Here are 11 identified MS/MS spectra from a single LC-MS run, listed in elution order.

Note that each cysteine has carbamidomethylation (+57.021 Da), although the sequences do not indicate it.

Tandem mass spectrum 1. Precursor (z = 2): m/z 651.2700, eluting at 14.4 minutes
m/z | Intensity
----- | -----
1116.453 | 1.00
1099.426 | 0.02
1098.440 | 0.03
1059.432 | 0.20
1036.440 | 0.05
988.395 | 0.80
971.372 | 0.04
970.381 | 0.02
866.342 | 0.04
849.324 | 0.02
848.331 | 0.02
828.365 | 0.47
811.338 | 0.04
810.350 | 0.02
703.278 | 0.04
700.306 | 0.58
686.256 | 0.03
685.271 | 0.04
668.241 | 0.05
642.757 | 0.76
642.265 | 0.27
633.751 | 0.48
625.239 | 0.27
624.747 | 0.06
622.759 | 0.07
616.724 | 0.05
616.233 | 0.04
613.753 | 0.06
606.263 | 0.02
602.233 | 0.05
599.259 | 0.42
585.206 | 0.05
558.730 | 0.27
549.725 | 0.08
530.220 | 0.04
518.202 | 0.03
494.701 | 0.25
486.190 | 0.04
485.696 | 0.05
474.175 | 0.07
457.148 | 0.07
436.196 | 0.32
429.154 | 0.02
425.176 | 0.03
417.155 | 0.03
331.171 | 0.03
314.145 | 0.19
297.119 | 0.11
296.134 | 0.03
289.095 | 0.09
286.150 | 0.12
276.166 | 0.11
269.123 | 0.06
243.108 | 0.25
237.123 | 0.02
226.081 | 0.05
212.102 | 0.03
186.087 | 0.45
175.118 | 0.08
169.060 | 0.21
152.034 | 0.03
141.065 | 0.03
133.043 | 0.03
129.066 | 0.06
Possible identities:
1) GQGACQTYCTR, 0.99
Precursor mass error: -2.6 ppm
Explained peaks: y1 175.12, y2 276.17, y3 436.20, y4 599.26, y5 700.31, y6 828.37, y7 988.40, y7 2+ 494.70, y8 1059.43, y8 2+ 530.22, y9 1116.45, y9 2+ 558.73, y10 2+ 622.76, b2 186.09, b3 243.11, b4 314.15, b5 474.18, b6 602.23, b7 703.28, b8 866.34, y6-H2O 810.35, y6-NH3 811.34, y7-H2O 970.38, y7-NH3 971.37, y7-H2O 2+ 485.70, y7-NH3 2+ 486.19, y9-H2O 1098.44, y9-NH3 1099.43, y9-H2O 2+ 549.73, y10-H2O 2+ 613.75, b2-NH3 169.06, b3-NH3 226.08, b4-H2O 296.13, b4-NH3 297.12, b5-NH3 457.15, b6-NH3 585.21, b7-H2O 685.27, b7-NH3 686.26, b8-H2O 848.33, b8-NH3 849.32, a4 286.15, p-H2O 2+ 642.27, p-NH3 2+ 642.76, GA internal 129.07, CQ internal 289.10, QGAC internal 417.16, imm C(cam) 133.04

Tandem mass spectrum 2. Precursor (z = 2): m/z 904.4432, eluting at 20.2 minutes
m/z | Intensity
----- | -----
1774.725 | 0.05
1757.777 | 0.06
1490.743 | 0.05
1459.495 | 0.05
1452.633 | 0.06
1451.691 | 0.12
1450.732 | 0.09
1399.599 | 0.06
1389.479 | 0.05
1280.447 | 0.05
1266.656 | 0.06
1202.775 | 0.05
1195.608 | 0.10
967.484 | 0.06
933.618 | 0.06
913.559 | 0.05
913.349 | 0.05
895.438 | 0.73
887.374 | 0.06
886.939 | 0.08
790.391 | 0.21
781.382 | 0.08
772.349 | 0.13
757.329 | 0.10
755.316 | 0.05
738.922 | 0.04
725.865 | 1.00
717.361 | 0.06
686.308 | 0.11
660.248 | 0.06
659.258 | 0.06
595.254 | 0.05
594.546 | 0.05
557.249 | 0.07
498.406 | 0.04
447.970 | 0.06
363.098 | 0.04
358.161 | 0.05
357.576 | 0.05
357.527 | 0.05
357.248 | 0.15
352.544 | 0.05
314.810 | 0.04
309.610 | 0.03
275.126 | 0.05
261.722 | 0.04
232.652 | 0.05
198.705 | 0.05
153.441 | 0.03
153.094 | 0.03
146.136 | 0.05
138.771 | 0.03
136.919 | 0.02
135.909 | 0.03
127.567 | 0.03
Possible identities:
1) EVEPSATQQEASGHPLK, 0.90
Precursor mass error: -1.6 ppm
Explained peaks: y3 357.25, y11 1195.61, y12 1266.66, y14 1450.73, y14 2+ 725.87, y15 2+ 790.39, b3 358.16, y14-NH3 2+ 717.36, y15-H2O 2+ 781.38, p-H2O 2+ 895.44

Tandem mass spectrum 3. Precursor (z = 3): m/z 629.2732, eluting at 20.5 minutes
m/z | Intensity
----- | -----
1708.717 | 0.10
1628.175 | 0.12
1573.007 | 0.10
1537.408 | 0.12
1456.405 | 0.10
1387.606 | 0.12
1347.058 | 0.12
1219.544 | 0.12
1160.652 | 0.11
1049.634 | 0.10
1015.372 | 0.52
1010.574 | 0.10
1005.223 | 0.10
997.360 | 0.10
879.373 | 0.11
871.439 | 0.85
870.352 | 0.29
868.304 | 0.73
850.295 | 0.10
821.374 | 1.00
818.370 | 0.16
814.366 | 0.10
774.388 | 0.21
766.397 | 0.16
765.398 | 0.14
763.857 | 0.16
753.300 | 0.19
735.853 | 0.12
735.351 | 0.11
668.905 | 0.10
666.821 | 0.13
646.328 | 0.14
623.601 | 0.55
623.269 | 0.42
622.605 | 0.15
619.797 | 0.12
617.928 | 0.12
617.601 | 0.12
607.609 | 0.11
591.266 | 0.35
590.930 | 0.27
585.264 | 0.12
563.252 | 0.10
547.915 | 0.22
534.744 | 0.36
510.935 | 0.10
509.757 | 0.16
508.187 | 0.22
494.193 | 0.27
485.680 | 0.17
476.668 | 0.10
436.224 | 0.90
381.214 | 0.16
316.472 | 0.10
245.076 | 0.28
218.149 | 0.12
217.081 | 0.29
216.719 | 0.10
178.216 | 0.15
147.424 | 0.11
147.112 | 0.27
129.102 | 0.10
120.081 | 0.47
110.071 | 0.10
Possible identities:
1) DEDGHAENFPQQHYAK, 0.99
Precursor mass error: -2.6 ppm
Explained peaks: y1 147.11, y2 218.15, y3 381.21, y5 646.33, y6 774.39, y7 871.44, y7 2+ 436.22, y8 2+ 509.76, y11 2+ 666.82, y12 2+ 735.35, y13 2+ 763.86, y14 2+ 821.37, y14 3+ 547.92, y15 3+ 590.93, b2 245.08, b8 868.30, b9 1015.37, b9 2+ 508.19, b13 2+ 753.30, b15 2+ 870.35, y1-H2O 129.10, b8-H2O 850.30, b9-H2O 997.36, a2 217.08, p-H2O 3+ 623.27, p-NH3 3+ 623.60, imm H 110.07, imm F 120.08, y15 3+ 13C 591.27, y12 2+ 13C 735.85

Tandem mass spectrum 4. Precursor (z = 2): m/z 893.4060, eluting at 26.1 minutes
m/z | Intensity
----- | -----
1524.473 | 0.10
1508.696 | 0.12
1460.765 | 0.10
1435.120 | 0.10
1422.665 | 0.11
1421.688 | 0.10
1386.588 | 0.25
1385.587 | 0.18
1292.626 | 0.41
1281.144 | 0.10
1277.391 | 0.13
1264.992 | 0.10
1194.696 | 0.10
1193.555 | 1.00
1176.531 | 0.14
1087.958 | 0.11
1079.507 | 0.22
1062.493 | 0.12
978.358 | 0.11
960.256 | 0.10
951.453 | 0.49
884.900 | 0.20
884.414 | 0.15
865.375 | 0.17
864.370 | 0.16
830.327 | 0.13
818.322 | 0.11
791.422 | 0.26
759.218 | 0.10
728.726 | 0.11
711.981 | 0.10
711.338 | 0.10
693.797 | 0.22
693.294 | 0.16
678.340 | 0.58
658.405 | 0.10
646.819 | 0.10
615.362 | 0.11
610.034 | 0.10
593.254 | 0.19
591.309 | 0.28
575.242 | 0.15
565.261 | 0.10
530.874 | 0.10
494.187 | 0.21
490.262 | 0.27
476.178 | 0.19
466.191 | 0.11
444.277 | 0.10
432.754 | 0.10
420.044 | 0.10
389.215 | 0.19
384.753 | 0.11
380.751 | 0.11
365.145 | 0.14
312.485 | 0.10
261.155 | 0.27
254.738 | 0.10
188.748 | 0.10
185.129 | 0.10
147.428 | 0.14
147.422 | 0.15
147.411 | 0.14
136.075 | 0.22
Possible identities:
1) GGYSEVNQCLSTTQNK, 0.99
Precursor mass error: -1.4 ppm
Explained peaks: y2 261.16, y3 389.22, y4 490.26, y5 591.31, y6 678.34, y7 791.42, y8 951.45, y9 1079.51, y10 1193.56, y11 1292.63, y11 2+ 646.82, y12 2+ 711.34, y13 1508.70, b4 365.15, b5 494.19, b6 593.25, y9-NH3 1062.49, y10-NH3 1176.53, b5-H2O 476.18, b6-H2O 575.24, b8-NH3 818.32, b9-NH3 978.36, a5 466.19, a6 565.26, p-NH3 2+ 884.90, imm Y 136.08

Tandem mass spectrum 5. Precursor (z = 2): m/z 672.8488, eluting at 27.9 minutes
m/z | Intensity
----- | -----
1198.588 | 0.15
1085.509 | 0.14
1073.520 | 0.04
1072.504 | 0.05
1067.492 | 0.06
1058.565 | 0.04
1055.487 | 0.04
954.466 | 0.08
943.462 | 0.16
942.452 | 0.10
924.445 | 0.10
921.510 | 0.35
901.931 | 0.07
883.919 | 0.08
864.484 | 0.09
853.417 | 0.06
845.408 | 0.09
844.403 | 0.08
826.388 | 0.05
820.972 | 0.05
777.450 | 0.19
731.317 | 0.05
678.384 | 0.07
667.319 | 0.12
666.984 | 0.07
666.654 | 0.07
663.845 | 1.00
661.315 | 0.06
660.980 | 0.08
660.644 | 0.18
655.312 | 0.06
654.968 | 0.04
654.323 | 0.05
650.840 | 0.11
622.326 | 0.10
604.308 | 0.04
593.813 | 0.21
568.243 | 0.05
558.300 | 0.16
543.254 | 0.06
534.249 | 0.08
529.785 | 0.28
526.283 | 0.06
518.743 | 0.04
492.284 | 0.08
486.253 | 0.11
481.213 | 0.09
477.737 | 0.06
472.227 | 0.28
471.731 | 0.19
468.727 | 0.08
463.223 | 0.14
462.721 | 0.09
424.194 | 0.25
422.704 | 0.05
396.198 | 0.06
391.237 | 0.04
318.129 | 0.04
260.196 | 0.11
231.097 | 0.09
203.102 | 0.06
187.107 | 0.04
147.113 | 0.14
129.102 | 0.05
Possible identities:
1) TGAGHGSVSVTMIK, 0.99
Precursor mass error: -2.7 ppm
Explained peaks: y1 147.11, y2 260.20, y3 391.24, y4 492.28, y6 678.38, y7 777.45, y8 864.48, y9 921.51, y10 1058.57, y10 2+ 529.79, y11 2+ 558.30, y12 2+ 593.81, y13 2+ 622.33, b5 424.19, b6 481.21, b7 568.24, b8 667.32, b10 853.42, b11 954.47, b11 2+ 477.74, b12 1085.51, b12 2+ 543.25, b13 1198.59, y1-H2O 129.10, b11-H2O 2+ 468.73, b12-H2O 1067.49, b12-H2O 2+ 534.25, a5 396.20, p-H2O 2+ 663.85, SV internal 187.11

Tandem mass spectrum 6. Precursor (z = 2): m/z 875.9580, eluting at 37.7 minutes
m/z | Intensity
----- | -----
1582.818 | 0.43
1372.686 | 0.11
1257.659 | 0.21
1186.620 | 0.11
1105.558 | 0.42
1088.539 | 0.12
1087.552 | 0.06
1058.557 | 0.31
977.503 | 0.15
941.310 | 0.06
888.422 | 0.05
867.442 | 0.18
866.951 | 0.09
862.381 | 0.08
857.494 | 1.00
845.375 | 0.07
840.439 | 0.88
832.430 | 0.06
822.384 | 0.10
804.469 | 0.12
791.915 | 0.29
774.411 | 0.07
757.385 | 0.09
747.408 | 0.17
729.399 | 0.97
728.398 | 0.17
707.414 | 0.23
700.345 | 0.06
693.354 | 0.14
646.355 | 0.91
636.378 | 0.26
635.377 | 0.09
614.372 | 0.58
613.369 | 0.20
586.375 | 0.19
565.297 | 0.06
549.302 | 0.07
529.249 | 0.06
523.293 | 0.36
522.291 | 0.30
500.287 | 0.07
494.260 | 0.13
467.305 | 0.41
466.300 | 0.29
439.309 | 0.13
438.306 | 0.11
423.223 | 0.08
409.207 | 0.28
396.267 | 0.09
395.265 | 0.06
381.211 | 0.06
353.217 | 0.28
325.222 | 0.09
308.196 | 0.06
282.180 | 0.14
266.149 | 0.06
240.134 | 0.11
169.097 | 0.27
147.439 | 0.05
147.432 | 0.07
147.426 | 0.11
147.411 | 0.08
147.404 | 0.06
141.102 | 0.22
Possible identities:
1) APPLDAQGNIQPPASFK, 0.99
Precursor mass error: -2.0 ppm
Explained peaks: y3 381.21, y5 549.30, y6 646.36, y7 774.41, y10 1058.56, y11 1186.62, y12 1257.66, y13 1372.69, y15 1582.82, y15 2+ 791.92, y16 2+ 840.44, b2 169.10, b3 266.15, b5 494.26, b6 565.30, b7 693.35, b10 977.50, b11 1105.56, y7-NH3 757.39, b11-H2O 1087.55, b11-NH3 1088.54, a2 141.10, p-H2O 2+ 866.95, p-NH3 2+ 867.44, PPL internal 308.20, PPLD internal 423.22

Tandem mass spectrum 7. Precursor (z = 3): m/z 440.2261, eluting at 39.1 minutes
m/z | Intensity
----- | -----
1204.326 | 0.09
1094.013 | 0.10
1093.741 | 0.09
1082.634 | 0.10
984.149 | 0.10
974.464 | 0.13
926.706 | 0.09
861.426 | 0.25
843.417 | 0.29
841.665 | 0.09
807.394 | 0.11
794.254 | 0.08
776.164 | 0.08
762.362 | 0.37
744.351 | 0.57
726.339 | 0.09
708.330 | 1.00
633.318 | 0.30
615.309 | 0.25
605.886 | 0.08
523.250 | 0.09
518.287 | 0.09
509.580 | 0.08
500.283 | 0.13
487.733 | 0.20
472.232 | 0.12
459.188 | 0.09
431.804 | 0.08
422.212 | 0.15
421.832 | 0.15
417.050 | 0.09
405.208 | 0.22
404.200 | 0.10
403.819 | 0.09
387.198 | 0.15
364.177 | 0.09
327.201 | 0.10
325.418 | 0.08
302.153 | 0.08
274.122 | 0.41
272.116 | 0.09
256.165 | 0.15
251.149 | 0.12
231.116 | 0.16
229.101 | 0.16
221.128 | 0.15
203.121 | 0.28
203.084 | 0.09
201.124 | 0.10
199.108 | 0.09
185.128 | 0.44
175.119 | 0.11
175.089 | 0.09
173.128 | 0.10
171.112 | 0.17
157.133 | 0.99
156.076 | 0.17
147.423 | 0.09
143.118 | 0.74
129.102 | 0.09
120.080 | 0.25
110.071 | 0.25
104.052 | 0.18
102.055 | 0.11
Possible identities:
1) ALAAMVEDLTER, 0.99
Precursor mass error: -2.6 ppm
Explained peaks: y1 175.12, y3 405.21, y4 518.29, y5 633.32, y6 762.36, y7 861.43, b2 185.13, b3 256.17, b4 327.20, y3-H2O 387.20, y4-H2O 500.28, y5-H2O 615.31, y6-H2O 744.35, y7-H2O 843.42, y7-H2O 2+ 422.21, y8-H2O 974.46, y8-H2O 2+ 487.73, y9-H2O 2+ 523.25, a2 157.13, AM-CO internal 175.09, AM internal 203.08, MV-CO internal 203.12, MV internal 231.12, AAM internal 274.12, AMV internal 302.15, imm E 102.06, imm M 104.05

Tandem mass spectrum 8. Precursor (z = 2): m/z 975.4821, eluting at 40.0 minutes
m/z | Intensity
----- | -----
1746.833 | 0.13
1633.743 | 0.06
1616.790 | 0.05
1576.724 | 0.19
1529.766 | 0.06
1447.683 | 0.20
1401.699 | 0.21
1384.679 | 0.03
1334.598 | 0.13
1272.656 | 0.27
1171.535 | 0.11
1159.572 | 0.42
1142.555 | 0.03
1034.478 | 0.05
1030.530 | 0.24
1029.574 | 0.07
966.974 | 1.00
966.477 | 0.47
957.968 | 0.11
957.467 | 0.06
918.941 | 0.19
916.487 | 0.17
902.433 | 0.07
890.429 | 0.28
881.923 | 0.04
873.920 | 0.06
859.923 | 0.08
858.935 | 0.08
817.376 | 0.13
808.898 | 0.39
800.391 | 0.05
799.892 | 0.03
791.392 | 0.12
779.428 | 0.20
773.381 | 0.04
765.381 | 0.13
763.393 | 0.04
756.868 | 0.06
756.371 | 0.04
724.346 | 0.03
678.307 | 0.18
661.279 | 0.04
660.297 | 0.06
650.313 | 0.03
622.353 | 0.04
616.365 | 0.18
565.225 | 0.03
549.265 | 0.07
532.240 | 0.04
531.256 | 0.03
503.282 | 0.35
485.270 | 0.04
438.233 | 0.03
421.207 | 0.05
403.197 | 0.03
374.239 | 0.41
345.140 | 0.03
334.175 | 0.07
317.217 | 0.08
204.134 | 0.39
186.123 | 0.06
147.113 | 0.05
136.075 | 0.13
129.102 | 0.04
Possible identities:
1) LGYSQEIENHYIEGLGK, 0.99
Precursor mass error: -1.7 ppm
Explained peaks: y1 147.11, y2 204.13, y3 317.22, y4 374.24, y5 503.28, y6 616.37, y7 779.43, y8 916.49, y9 1030.53, y10 1159.57, y11 1272.66, y12 1401.70, y13 1529.77, y13 2+ 765.38, y14 1616.79, y14 2+ 808.90, y15 2+ 890.43, y16 2+ 918.94, b3 334.18, b4 421.21, b5 549.27, b6 678.31, b7 791.39, b9 1034.48, b10 1171.54, b11 1334.60, b12 1447.68, b12 2+ 724.35, b13 1576.72, b14 1633.74, b14 2+ 817.38, b15 1746.83, b15 2+ 873.92, b16 2+ 902.43, y1-H2O 129.10, y2-H2O 186.12, y5-H2O 485.27, y10-NH3 1142.56, y12-NH3 1384.68, y13-H2O 2+ 756.37, y13-NH3 2+ 756.87, y14-H2O 2+ 799.89, y14-NH3 2+ 800.39, y15-NH3 2+ 881.92, b4-H2O 403.20, b5-H2O 531.26, b5-NH3 532.24, b6-H2O 660.30, b6-NH3 661.28, b7-H2O 773.38, a6 650.31, a7 763.39, p-H2O 2+ 966.48, p-NH3 2+ 966.97, SQE internal 345.14, imm Y 136.08

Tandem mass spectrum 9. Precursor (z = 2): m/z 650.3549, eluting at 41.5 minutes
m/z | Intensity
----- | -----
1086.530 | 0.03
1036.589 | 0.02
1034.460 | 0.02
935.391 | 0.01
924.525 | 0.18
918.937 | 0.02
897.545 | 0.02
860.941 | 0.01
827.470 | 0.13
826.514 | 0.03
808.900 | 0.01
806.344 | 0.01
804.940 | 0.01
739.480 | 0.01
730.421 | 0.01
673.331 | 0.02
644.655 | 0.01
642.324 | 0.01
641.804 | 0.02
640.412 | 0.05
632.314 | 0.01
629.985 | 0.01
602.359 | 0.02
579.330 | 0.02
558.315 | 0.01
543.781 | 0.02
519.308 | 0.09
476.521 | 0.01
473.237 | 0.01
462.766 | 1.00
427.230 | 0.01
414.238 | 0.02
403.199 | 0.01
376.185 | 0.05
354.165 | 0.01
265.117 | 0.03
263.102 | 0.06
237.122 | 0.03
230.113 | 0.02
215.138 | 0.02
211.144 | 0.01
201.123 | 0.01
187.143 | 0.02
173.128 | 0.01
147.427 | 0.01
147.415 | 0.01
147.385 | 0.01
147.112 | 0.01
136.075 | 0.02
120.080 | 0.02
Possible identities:
1) FDLPPQGSVLAR, 0.90
Precursor mass error: -2.3 ppm
Explained peaks: y6 602.36, y7 730.42, y8 827.47, y8 2+ 414.24, y9 924.53, y9 2+ 462.77, y10 2+ 519.31, b2 263.10, b3 376.19, b4 473.24, LP internal 211.14, imm F 120.08

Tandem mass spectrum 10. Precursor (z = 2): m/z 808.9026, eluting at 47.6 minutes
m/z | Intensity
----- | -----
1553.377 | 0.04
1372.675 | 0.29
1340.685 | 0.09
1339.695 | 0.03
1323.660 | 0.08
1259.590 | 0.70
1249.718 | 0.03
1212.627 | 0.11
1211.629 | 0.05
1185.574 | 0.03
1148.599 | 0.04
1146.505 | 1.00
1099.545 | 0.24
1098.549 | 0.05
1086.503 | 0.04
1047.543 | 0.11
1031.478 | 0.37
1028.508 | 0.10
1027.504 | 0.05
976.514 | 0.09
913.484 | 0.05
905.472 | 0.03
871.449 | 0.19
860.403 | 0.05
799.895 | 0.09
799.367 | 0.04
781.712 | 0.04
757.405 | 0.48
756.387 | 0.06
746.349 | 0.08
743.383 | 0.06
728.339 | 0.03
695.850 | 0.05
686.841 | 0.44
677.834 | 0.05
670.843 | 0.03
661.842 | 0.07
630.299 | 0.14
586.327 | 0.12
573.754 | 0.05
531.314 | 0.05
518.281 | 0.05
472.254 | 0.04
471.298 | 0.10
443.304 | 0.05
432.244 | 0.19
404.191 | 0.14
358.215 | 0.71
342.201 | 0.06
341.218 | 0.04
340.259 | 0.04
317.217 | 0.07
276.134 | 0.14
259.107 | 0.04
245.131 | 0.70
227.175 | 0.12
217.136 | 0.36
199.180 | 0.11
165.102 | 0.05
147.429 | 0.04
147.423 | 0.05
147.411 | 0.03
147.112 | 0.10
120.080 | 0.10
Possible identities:
1) MLLLDCNPEVDGLK, 0.99
Precursor mass error: -2.7 ppm
Explained peaks: y1 147.11, y3 317.22, y4 432.24, y5 531.31, y7 757.41, y8 871.45, y9 1031.48, y10 1146.51, y10 2+ 573.75, y11 1259.59, y11 2+ 630.30, y12 1372.68, y12 2+ 686.84, y13 2+ 743.38, b2 245.13, b3 358.22, b4 471.30, b5 586.33, b6 746.35, b7 860.40, y12-H2O 2+ 677.83, b6-H2O 728.34, a2 217.14, a4 443.30, p-H2O 2+ 799.90, LL-CO internal 199.18, LL internal 227.18, LLL internal 340.26, LLD internal 342.20

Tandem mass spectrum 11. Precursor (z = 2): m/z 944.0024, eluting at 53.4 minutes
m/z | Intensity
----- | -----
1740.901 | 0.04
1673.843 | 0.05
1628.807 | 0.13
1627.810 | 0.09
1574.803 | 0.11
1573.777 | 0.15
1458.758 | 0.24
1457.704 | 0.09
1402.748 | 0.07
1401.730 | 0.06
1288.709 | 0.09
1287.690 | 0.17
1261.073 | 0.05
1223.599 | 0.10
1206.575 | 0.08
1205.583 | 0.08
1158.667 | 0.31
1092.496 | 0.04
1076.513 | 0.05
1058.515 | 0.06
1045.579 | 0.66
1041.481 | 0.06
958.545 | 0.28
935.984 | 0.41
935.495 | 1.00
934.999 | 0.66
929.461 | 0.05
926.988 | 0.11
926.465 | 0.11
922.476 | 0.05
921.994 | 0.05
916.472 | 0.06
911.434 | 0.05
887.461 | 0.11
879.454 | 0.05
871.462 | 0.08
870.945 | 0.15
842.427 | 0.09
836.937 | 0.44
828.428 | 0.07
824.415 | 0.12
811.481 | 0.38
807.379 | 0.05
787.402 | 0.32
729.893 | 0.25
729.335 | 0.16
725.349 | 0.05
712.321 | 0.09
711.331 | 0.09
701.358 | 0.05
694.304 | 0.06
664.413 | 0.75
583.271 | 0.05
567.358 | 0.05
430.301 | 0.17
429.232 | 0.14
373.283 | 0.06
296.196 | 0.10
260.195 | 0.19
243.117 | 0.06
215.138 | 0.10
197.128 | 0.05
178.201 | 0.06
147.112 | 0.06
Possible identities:
1) LTVDGNELSFFPHGILK, 0.99
Precursor mass error: -1.9 ppm
Explained peaks: y1 147.11, y2 260.20, y3 373.28, y4 430.30, y5 567.36, y6 664.41, y7 811.48, y8 958.55, y9 1045.58, y10 1158.67, y11 1287.69, y12 1401.73, y13 1458.76, y13 2+ 729.89, y14 1573.78, y14 2+ 787.40, y15 2+ 836.94, y16 2+ 887.46, b2 215.14, b4 429.23, b7 729.34, b8 842.43, b9 929.46, b10 1076.51, b11 1223.60, b13 1457.70, b15 1627.81, b16 1740.90, b16 2+ 870.95, y15-NH3 2+ 828.43, b2-H2O 197.13, b3-H2O 296.20, b6-NH3 583.27, b7-H2O 711.33, b7-NH3 712.32, b8-H2O 824.42, b9-H2O 911.43, b10-H2O 1058.52, b11-H2O 1205.58, b11-NH3 1206.58, p-H2O 2+ 935.00, p-NH3 2+ 935.50, b15 13C 1628.81

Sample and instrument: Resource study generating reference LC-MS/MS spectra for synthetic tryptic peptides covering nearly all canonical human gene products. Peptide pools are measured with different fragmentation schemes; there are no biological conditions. Experimental condition: run type: standard. Precursors were fragmented using HCD. No biological sample was used; the peptides were synthesised.